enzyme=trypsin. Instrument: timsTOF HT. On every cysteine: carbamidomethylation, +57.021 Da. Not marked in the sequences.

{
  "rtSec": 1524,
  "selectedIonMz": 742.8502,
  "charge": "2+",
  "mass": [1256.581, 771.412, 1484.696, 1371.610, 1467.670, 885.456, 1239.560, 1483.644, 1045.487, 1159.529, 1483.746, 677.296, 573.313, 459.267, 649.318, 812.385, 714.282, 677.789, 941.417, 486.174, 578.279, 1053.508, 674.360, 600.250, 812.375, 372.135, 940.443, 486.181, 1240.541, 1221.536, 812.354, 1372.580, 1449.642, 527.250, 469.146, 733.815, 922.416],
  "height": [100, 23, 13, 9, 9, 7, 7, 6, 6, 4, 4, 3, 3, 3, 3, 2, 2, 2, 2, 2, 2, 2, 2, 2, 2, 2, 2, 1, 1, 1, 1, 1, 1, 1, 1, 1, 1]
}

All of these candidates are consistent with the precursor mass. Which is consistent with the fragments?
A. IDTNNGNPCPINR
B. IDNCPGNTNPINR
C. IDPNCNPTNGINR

(C)
Totals of matched b and y ions: 3 for A, 4 for B and 11 for C.

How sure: 0.99
Fragment annotation:
m/z 372.14: internal PNC
m/z 459.27: y4
m/z 486.17: internal PNCN
m/z 573.31: y5
m/z 600.25: b5
m/z 674.36: y6
m/z 677.79: y12-NH3 2+
m/z 714.28: b6
m/z 771.41: y7
m/z 885.46: y8
m/z 1045.49: y9
m/z 1159.53: y10
m/z 1239.56: y11-NH3
m/z 1256.58: y11
m/z 1371.61: y12
m/z 1484.70: parent
Apparently also in the isolation window: SENTLQYASTNEK, 2+, precursor 742.84. Ions: y5 578.28, y6 649.32, y7 812.39, y8 940.44